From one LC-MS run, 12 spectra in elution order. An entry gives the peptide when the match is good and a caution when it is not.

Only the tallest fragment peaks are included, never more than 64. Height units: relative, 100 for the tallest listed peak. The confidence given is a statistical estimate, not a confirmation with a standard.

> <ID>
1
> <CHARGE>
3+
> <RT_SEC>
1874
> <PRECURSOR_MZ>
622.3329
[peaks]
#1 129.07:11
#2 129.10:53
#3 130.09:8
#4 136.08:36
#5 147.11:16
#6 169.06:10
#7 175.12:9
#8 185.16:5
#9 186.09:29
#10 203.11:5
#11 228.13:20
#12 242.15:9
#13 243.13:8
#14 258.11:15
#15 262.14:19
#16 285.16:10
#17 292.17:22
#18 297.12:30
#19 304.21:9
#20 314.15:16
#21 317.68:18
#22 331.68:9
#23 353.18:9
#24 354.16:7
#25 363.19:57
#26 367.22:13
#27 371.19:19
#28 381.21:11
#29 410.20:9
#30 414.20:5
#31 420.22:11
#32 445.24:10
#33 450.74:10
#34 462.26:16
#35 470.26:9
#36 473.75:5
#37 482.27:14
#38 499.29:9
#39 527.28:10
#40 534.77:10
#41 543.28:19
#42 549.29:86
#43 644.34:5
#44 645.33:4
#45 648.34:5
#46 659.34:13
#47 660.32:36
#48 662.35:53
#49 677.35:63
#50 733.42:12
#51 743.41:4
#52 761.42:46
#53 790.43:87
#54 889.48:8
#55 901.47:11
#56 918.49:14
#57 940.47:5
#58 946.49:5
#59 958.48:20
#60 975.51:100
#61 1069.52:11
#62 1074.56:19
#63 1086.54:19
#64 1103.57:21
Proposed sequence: YKQELVQGQLQSVTDK as its M+1 isotope - high
Cleavages seen: 13 of 15; From protein: Low-affinity Na(+)/H(+) antiporter NhaS1 (nhaS1, P73863); Observed mass: 1863.977 Da (M+1 peak)
Labelled peaks:
- y1, 147.11
- y2, 262.14
- y3, 363.19
- y4, 462.26
- y5, 549.29
- y6, 677.35
- y7, 790.43
- y8, 918.49
- y9, 975.51
- y10, 1103.57
- b2, 292.17
- b3, 420.22
- b5, 662.35
- b5^2, 331.68
- b6, 761.42
- b6^2, 381.21
- b7, 889.48
- b7^2, 445.24
- b8, 946.49
- b8^2, 473.75
- b9, 1074.56
- y1-H2O, 129.10
- y1-NH3, 130.09
- y6-H2O, 659.34
- y6-NH3, 660.32
- y8-NH3, 901.47
- y8-H2O^2, 450.74
- y9-NH3, 958.48
- y10-NH3, 1086.54
- y10-H2O^2, 543.28
- b5-H2O, 644.34
- b5-NH3, 645.33
- b6-H2O, 743.41
- a6, 733.42
- QG internal, 186.09
- VQ internal, 228.13
- QL internal, 242.15
- EL internal, 243.13
- QE internal, 258.11
- VQG internal, 285.16
- QGQ internal, 314.15
- QEL-H2O internal, 353.18
- QEL internal, 371.19
- QELV internal, 470.26
- KQEL internal, 499.29
- Y immonium, 136.08

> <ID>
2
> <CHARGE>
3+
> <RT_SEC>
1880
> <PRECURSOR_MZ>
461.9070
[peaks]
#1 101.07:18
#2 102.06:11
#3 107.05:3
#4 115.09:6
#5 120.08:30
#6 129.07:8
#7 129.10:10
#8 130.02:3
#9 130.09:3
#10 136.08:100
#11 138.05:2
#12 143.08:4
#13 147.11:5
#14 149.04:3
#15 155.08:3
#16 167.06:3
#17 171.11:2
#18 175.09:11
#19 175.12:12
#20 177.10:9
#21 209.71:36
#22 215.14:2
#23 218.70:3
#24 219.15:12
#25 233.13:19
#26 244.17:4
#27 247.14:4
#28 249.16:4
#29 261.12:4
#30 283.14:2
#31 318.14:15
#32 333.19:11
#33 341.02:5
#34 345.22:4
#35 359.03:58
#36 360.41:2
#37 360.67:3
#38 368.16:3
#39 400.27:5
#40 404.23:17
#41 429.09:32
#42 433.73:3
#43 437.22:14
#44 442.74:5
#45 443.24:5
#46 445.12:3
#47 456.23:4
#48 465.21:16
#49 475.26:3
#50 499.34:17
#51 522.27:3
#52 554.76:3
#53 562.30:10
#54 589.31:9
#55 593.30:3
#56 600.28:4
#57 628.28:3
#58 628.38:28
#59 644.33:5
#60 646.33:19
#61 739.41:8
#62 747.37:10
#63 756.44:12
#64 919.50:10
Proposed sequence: PYGFYQEVRPK - high
Cleavages seen: 9 of 10; From protein: 1,4-alpha-glucan branching enzyme GlgB (glgB, P52981); Observed mass: 1382.699 Da
Labelled peaks:
- y1, 147.11
- y2, 244.17
- y3, 400.27
- y4, 499.34
- y5, 628.38
- y6, 756.44
- y7, 919.50
- y9^2, 562.30
- b2, 261.12
- b3, 318.14
- b4, 465.21
- b5, 628.28
- y1-H2O, 129.10
- y1-NH3, 130.09
- y6-NH3, 739.41
- a2, 233.13
- a4, 437.22
- a5, 600.28
- precursor-NH3^3, 456.23
- YGF internal, 368.16
- Q immonium, 101.07
- E immonium, 102.06
- F immonium, 120.08
- Y immonium, 136.08

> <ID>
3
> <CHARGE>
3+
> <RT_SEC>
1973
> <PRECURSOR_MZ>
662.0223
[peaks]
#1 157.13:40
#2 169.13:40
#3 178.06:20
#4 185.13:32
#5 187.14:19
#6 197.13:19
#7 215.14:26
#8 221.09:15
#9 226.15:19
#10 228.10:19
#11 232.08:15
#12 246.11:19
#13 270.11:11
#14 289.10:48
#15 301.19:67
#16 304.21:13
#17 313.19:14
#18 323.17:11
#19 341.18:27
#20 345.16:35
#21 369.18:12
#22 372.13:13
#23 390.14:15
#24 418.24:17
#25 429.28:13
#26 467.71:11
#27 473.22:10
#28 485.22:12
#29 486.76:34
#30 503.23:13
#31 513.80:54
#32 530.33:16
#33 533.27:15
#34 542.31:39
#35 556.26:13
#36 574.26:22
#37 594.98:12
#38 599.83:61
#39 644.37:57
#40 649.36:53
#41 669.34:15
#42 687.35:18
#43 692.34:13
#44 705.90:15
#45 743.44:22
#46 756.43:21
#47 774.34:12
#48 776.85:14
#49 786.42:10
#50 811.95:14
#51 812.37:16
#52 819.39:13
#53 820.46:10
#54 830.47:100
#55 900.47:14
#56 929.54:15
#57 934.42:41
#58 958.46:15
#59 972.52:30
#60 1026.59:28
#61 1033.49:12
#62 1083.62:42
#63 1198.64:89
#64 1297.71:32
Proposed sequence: LAC(+57.02)QTLVN(+0.98)GPVSVNTKPKG - high
Cleavages seen: 15 of 18; From protein: Hydrogenase component (ssl3044, P74283); Observed mass: 1983.045 Da
Labelled peaks:
- y3, 301.19
- y4, 429.28
- y5, 530.33
- y6, 644.37
- y7, 743.44
- y8, 830.47
- y9, 929.54
- y10, 1026.59
- y10^2, 513.80
- y11, 1083.62
- y11^2, 542.31
- y12, 1198.64
- y12^2, 599.83
- y13, 1297.71
- y13^2, 649.36
- y14^2, 705.90
- y15^2, 756.43
- y16^2, 820.46
- y17^2, 900.47
- b2, 185.13
- b3, 345.16
- b4, 473.22
- b5, 574.26
- b6, 687.35
- b7, 786.42
- b9, 958.46
- y16-NH3^2, 811.95
- b5-H2O, 556.26
- b6-H2O, 669.34
- a2, 157.13
- PV-CO internal, 169.13
- TL-CO internal, 187.14
- PV internal, 197.13
- TL internal, 215.14
- KP internal, 226.15
- AC(+57.02) internal, 232.08
- N(+0.98)GP internal, 270.11
- C(+57.02)Q internal, 289.10
- GPVS internal, 341.18
- VN(+0.98)GP internal, 369.18
- C(+57.02)QT-H2O internal, 372.13
- C(+57.02)QT internal, 390.14
- C(+57.02)QTL internal, 503.23

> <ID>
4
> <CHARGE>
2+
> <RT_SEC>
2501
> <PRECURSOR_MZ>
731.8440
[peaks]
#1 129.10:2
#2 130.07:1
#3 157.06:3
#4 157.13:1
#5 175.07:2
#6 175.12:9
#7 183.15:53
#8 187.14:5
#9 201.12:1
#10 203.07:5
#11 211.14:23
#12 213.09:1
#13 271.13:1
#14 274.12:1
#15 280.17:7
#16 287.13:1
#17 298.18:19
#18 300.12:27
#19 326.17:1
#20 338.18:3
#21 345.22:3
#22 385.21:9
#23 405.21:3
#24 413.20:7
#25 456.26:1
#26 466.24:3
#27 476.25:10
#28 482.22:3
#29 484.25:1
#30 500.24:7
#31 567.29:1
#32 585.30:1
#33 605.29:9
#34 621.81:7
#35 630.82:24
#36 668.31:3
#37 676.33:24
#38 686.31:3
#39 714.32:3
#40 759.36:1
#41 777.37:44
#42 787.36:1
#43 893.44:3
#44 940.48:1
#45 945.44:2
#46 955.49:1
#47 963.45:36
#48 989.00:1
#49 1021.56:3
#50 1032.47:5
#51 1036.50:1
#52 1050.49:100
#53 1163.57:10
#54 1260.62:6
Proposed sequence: SDPISWTAEATER - high
Cleavages seen: 10 of 12; From protein: Protochlorophillide reductase 57 kD subunit (bchB, P73480); Observed mass: 1461.673 Da
Labelled peaks:
- y1, 175.12
- y3, 405.21
- y4, 476.25
- y5, 605.29
- y6, 676.33
- y7, 777.37
- y8, 963.45
- y9, 1050.49
- y10, 1163.57
- y11, 1260.62
- y11^2, 630.82
- b2, 203.07
- b3, 300.12
- b4, 413.20
- b5, 500.24
- b6, 686.31
- b7, 787.36
- y2-NH3, 287.13
- y7-H2O, 759.36
- y8-H2O, 945.44
- y9-H2O, 1032.47
- y11-H2O^2, 621.81
- b6-H2O, 668.31
- a2, 175.07
- a4, 385.21
- PI-CO internal, 183.15
- IS internal, 201.12
- PI internal, 211.14
- DP internal, 213.09
- SW internal, 274.12
- PIS-H2O internal, 280.17
- PIS internal, 298.18
- DPI internal, 326.17
- PISW internal, 484.25
- PISWT internal, 585.30

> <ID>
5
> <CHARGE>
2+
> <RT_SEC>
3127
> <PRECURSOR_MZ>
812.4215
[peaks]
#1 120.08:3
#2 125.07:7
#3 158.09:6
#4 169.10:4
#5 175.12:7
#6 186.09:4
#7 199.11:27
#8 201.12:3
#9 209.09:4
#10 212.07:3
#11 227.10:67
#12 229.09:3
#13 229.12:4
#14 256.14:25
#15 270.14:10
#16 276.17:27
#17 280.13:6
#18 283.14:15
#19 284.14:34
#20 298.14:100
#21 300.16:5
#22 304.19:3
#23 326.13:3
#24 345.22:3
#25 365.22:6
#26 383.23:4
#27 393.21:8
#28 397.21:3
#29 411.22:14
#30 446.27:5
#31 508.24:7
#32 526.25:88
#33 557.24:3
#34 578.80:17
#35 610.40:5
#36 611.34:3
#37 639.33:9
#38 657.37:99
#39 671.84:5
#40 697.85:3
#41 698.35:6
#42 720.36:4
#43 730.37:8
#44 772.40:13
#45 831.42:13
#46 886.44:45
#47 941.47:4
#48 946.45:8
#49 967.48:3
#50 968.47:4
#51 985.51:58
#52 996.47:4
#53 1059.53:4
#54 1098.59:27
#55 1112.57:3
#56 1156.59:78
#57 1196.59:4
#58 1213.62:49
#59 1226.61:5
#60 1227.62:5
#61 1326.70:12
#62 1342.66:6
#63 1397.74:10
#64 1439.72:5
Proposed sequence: (+26.02)-EAALDIVNDPNGITR - fairly high
Cleavages seen: 11 of 14; From protein: C-phycocyanin beta subunit (cpcB, Q54714); Observed mass: 1622.828 Da
Labelled peaks:
- y1, 175.12
- y2, 276.17
- y4, 446.27
- y6, 657.37
- y7, 772.40
- y8, 886.44
- y9, 985.51
- y10, 1098.59
- y11, 1213.62
- y12, 1326.70
- y13, 1397.74
- b2, 227.10
- b3, 298.14
- b4, 411.22
- b5, 526.25
- b6, 639.33
- b9, 967.48
- y1-NH3, 158.09
- y9-NH3, 968.47
- y11-NH3, 1196.59
- b2-H2O, 209.09
- b3-H2O, 280.13
- b4-H2O, 393.21
- b5-H2O, 508.24
- a2, 199.11
- a3, 270.14
- a4, 383.23
- a6, 611.34
- LD-CO internal, 201.12
- LD internal, 229.12
- ALD internal, 300.16

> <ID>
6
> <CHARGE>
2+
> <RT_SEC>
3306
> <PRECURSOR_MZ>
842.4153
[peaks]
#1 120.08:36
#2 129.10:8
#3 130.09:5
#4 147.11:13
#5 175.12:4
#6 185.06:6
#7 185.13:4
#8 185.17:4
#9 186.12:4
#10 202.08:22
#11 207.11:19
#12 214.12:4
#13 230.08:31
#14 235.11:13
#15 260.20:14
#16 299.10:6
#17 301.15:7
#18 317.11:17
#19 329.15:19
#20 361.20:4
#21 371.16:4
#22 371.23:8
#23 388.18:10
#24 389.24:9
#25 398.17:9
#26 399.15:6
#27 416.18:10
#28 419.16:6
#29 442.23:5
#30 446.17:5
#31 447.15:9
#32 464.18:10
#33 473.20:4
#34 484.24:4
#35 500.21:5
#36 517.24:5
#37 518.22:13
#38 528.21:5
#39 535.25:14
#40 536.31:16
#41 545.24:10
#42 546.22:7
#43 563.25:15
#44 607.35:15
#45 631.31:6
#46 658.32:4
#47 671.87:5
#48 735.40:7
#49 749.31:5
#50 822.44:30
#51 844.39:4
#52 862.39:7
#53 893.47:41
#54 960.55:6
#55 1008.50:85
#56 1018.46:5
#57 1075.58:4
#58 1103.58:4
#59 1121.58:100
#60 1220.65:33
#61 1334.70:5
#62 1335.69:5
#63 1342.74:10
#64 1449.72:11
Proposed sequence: FSN(+0.98)NVLDASQAFELK - medium or FSNN(+0.98)VLDASQAFELK - very low
From protein: oligopeptidase A (prlC, P74571); Observed mass: 1682.816 Da
Labelled peaks, taking the likeliest candidate:
- y1, 147.11
- y2, 260.20
- y3, 389.24
- y4, 536.31
- y5, 607.35
- y6, 735.40
- y7, 822.44
- y8, 893.47
- y9, 1008.50
- y10, 1121.58
- y11, 1220.65
- y12, 1334.70
- y13, 1449.72
- b2, 235.11
- b4, 464.18
- b5, 563.25
- b8, 862.39
- y1-H2O, 129.10
- y1-NH3, 130.09
- y3-H2O, 371.23
- y10-H2O, 1103.58
- b4-H2O, 446.17
- b4-NH3, 447.15
- b5-H2O, 545.24
- b5-NH3, 546.22
- b6-H2O, 658.32
- b8-H2O, 844.39
- a2, 207.11
- a5, 535.25
- NV-CO internal, 186.12
- N(+0.98)N-CO internal, 202.08
- NV internal, 214.12
- N(+0.98)N internal, 230.08
- SN(+0.98)N-H2O internal, 299.10
- SN(+0.98)N internal, 317.11
- N(+0.98)NV internal, 329.15
- SN(+0.98)NV internal, 416.18
- N(+0.98)NVL internal, 442.23
- F immonium, 120.08

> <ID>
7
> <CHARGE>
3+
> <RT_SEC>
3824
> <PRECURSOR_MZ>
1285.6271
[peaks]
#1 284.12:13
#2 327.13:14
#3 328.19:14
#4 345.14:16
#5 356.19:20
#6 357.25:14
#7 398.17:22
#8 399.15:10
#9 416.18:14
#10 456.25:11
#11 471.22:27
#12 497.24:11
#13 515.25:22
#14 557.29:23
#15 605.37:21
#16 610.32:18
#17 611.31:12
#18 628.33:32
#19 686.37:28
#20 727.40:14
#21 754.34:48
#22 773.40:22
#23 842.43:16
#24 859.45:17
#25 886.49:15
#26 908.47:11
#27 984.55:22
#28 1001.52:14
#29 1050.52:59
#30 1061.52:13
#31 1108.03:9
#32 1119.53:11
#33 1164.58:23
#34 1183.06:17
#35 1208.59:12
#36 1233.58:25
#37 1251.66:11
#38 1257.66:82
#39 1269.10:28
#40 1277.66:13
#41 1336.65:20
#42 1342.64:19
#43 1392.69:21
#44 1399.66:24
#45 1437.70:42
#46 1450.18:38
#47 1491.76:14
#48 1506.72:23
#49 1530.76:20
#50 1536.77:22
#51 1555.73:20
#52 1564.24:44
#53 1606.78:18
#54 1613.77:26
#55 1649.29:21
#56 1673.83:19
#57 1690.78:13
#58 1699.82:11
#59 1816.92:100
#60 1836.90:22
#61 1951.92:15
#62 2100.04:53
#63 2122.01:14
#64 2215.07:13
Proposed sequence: LVDQTAVDLTNFATGADAVDYHVTGANWSTDFTLPK as its M+1 isotope - high
Cleavages seen: 23 of 35; From protein: Proline--tRNA ligase (proS, P73942); Observed mass: 3853.859 Da (M+1 peak)
Labelled peaks:
- y3, 357.25
- y5, 605.37
- y8, 908.47
- y10, 1208.59
- y12, 1336.65
- y13, 1437.70
- y14, 1536.77
- y15, 1673.83
- y16, 1836.90
- y17, 1951.92
- y19, 2122.01
- y19^2, 1061.52
- y22^2, 1183.06
- y23^2, 1233.58
- y24^2, 1269.10
- y25^2, 1342.64
- y26^2, 1399.66
- y27^2, 1450.18
- y28^2, 1506.72
- y29^2, 1564.24
- y30^2, 1613.77
- y31^2, 1649.29
- y32^2, 1699.82
- b3, 328.19
- b4, 456.25
- b5, 557.29
- b6, 628.33
- b7, 727.40
- b8, 842.43
- y29-NH3^2, 1555.73
- b6-H2O, 610.32
- b6-NH3, 611.31
- DQT-H2O internal, 327.13
- DQT internal, 345.14
- DQTA internal, 416.18

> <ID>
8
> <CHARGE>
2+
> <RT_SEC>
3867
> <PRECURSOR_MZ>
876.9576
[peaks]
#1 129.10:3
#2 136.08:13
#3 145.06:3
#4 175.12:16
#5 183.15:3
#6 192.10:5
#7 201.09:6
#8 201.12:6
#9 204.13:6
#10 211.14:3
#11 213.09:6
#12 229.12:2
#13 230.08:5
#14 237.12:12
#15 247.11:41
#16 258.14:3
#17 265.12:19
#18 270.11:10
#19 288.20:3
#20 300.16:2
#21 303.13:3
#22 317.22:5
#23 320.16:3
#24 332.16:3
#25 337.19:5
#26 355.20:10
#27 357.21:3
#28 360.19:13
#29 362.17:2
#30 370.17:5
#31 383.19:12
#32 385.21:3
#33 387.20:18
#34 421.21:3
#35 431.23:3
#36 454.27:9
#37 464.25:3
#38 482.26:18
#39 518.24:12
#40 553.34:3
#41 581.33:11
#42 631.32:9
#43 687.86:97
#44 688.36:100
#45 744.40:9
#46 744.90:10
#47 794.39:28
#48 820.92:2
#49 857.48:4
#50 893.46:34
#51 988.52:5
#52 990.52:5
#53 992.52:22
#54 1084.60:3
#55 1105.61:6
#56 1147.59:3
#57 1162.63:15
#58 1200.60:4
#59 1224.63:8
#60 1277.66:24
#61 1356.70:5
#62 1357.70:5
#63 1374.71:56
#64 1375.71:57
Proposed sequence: YTLPN(+0.98)GLVVYLMPDR as its M+1 isotope - fairly high
Cleavages seen: 12 of 14; From protein: Processing protease (ymxG, P74016); Observed mass: 1751.901 Da (M+1 peak)
Labelled peaks:
- y1, 175.12
- y3, 387.20
- y4, 518.24
- y5, 631.32
- y6, 794.39
- y7, 893.46
- y8, 992.52
- y9, 1105.61
- y10, 1162.63
- y11, 1277.66
- y12, 1374.71
- y12^2, 687.86
- y13^2, 744.40
- b2, 265.12
- y3-NH3, 370.17
- y12-H2O, 1356.70
- b2-H2O, 247.11
- b3-H2O, 360.19
- a2, 237.12
- LP-CO internal, 183.15
- LP internal, 211.14
- PN(+0.98) internal, 213.09
- PN(+0.98)G internal, 270.11
- LPN(+0.98)G internal, 383.19
- N(+0.98)GLV internal, 385.21
- PN(+0.98)GLV internal, 482.26
- PN(+0.98)GLVV internal, 581.33
- Y immonium, 136.08
- y12^2 isotope, 688.36
- y13^2 isotope, 744.90
- y12-H2O isotope, 1357.70
- y12 isotope, 1375.71

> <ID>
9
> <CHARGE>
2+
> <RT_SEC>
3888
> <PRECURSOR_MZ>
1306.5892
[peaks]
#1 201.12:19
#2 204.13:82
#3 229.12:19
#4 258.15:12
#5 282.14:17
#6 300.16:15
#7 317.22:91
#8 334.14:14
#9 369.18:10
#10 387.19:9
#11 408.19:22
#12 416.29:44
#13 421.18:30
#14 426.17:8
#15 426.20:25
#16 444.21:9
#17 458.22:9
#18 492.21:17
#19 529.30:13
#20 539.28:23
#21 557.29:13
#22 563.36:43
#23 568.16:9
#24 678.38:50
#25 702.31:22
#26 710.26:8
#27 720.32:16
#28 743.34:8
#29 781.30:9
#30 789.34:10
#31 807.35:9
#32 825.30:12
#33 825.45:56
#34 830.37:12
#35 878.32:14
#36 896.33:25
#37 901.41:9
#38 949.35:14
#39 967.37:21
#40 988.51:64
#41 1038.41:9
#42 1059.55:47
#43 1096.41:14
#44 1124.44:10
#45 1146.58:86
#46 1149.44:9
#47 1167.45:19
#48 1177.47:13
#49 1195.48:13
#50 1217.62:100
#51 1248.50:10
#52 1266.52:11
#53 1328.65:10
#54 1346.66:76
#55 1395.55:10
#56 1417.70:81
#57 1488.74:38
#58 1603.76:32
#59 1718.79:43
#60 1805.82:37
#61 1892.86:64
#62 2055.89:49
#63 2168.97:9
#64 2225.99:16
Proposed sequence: EVASGLM(+31.99)SSDDAAEASAYFDFVIGK - fairly high
Cleavages seen: 22 of 24; From protein: Allophycocyanin alpha chain (apcA, Q01951); Observed mass: 2611.164 Da
Labelled peaks:
- y2, 204.13
- y3, 317.22
- y4, 416.29
- y5, 563.36
- y6, 678.38
- y7, 825.45
- y8, 988.51
- y9, 1059.55
- y10, 1146.58
- y11, 1217.62
- y12, 1346.66
- y13, 1417.70
- y14, 1488.74
- y15, 1603.76
- y16, 1718.79
- y17, 1805.82
- y18, 1892.86
- y19, 2055.89
- y20, 2168.97
- y21, 2225.99
- b2, 229.12
- b3, 300.16
- b4, 387.19
- b5, 444.21
- b6, 557.29
- b7, 720.32
- b8, 807.35
- b11, 1124.44
- b12, 1195.48
- b13, 1266.52
- b14, 1395.55
- y12-H2O, 1328.65
- b3-H2O, 282.14
- b4-H2O, 369.18
- b5-H2O, 426.20
- b6-H2O, 539.28
- b7-H2O, 702.31
- b8-H2O, 789.34
- b12-H2O, 1177.47
- b13-H2O, 1248.50
- a2, 201.12
- a6, 529.30
- VAS internal, 258.15
- GLM(+31.99) internal, 334.14
- SGLM(+31.99) internal, 421.18
- YFD internal, 426.17

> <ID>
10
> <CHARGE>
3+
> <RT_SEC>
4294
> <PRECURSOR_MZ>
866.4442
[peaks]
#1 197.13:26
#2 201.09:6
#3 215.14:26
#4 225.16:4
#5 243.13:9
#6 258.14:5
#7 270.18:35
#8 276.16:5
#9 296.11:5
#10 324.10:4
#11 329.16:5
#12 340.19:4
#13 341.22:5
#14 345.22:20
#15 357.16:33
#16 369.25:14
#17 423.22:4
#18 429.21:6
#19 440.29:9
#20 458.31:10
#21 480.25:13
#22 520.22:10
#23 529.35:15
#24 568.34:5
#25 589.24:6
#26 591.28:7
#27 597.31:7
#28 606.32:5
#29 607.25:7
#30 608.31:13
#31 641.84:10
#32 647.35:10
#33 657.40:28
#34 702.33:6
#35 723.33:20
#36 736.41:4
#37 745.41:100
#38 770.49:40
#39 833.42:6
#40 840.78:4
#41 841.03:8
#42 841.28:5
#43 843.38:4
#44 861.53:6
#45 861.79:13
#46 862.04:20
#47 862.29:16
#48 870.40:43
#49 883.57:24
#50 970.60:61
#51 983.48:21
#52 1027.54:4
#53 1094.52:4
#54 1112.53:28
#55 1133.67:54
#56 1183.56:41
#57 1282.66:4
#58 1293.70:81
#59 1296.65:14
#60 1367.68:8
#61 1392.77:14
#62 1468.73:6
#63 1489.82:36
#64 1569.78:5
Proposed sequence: GVIVAQTSAEATTAIAELFDQGFEK as its M+1 isotope - high
Cleavages seen: 17 of 24; From protein: Phosphoribosylamine--glycine ligase (purD, P74232); Observed mass: 2596.311 Da (M+1 peak)
Labelled peaks:
- y2, 276.16
- y3, 423.22
- y4, 480.25
- y5, 608.31
- y6, 723.33
- y7, 870.40
- y8, 983.48
- y9, 1112.53
- y10, 1183.56
- y11, 1296.65
- y12, 1367.68
- y13, 1468.73
- y14, 1569.78
- b3, 270.18
- b4, 369.25
- b5, 440.29
- b6, 568.34
- b11, 1027.54
- y2-H2O, 258.14
- y5-NH3, 591.28
- y9-H2O, 1094.52
- b14-H2O, 1282.66

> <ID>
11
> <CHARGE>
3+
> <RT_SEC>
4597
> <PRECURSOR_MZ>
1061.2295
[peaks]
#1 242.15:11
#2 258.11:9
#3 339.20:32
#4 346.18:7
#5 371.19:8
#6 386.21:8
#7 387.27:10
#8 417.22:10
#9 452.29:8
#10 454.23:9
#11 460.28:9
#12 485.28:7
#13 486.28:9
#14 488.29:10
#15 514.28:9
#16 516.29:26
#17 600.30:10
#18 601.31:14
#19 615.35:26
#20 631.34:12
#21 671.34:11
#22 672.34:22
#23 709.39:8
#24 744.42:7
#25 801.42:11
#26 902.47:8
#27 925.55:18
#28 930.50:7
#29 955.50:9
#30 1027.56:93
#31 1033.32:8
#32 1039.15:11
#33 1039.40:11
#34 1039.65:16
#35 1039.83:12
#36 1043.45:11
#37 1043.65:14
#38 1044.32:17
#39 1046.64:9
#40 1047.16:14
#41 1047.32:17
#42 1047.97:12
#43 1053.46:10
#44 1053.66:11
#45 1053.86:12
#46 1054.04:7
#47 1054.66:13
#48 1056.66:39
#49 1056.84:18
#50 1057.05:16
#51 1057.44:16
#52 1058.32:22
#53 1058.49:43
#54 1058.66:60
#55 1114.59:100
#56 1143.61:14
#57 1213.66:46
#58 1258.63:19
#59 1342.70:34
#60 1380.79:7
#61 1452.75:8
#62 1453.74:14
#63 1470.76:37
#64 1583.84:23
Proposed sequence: VVM(+15.99)GLVGETAGLDPLQIQEVSPWIEDVLR as its M+2 isotope - high
Cleavages seen: 16 of 28; From protein: Carboxysome formation protein (ccmA, P72864); Observed mass: 3180.667 Da (M+2 peak)
Labelled peaks:
- y3, 387.27
- y5, 631.34
- y6, 744.42
- y7, 930.50
- y8, 1027.56
- y8^2, 514.28
- y9, 1114.59
- y10, 1213.66
- y11, 1342.70
- y12, 1470.76
- y13, 1583.84
- b3, 346.18
- b5, 516.29
- b6, 615.35
- b8, 801.42
- b12, 1143.61
- b13, 1258.63
- y4-NH3, 485.28
- y12-H2O, 1452.75
- y12-NH3, 1453.74
- b4-CH4SO, 339.20
- b5-CH4SO, 452.29
- b10-H2O, 955.50
- a5, 488.29
- LQ internal, 242.15
- QE internal, 258.11
- IQE internal, 371.19
- VM(+15.99)GL internal, 417.22
- DPLQ internal, 454.23
- PLQIQE internal, 709.39

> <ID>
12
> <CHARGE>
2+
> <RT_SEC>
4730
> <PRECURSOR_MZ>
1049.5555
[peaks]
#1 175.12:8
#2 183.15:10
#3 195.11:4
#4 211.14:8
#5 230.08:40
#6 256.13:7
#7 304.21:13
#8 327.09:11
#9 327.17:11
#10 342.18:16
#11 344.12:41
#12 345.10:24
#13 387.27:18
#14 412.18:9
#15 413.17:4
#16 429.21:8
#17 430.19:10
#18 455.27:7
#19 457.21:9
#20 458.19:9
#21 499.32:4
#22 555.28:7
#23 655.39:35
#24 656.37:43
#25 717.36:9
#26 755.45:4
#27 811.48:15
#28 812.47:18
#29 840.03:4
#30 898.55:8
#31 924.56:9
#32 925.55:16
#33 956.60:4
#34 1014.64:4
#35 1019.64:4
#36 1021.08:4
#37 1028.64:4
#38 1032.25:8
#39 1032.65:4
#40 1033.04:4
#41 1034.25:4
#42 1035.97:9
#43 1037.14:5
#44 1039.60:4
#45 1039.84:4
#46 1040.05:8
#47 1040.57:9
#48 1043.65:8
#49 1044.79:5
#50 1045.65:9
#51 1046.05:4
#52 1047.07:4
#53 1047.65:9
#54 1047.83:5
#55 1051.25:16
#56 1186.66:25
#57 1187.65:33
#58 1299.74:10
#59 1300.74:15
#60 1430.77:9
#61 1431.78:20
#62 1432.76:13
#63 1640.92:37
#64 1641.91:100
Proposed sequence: DNNIPIMIFDLGVPGN(+0.98)IVR - high
Cleavages seen: 13 of 18; From protein: Uridylate kinase (pyrH, P74457); Observed mass: 2097.096 Da
Labelled peaks:
- y1, 175.12
- y3, 387.27
- y6, 656.37
- y7, 755.45
- y8, 812.47
- y9, 925.55
- y10, 1040.57
- y11, 1187.65
- y12, 1300.74
- y13, 1431.78
- y15, 1641.91
- b2, 230.08
- b3, 344.12
- b4, 457.21
- b3-NH3, 327.09
- a4, 429.21
- IP-CO internal, 183.15
- IP internal, 211.14
- PIM internal, 342.18
- IPIM internal, 455.27
- PIMIFD internal, 717.36

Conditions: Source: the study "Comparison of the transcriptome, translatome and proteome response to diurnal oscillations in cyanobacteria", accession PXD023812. The sample material stems from Synechocystis sp. PCC 6803 substr. GT-I. Bead-beating lysis in 8 M urea/TEAB, DTT/CAA reduction-alkylation, Lys-C then trypsin digestion, C18 Sep-Pak cleanup; nanoLC on 50 cm C18 column, 90 min gradient, Q Exactive HF data-dependent Top 8 acquisition. Sample details: strain: PCC 6803 substrain GT-I; material: cells; medium: BG-11; setting: turbidostat photobioreactor, artificial day-night light regime, 7% CO2. The protein sample was treated with trypsin for digestion. Acquisition details: instrument Q Exactive HF, fragmentation HCD.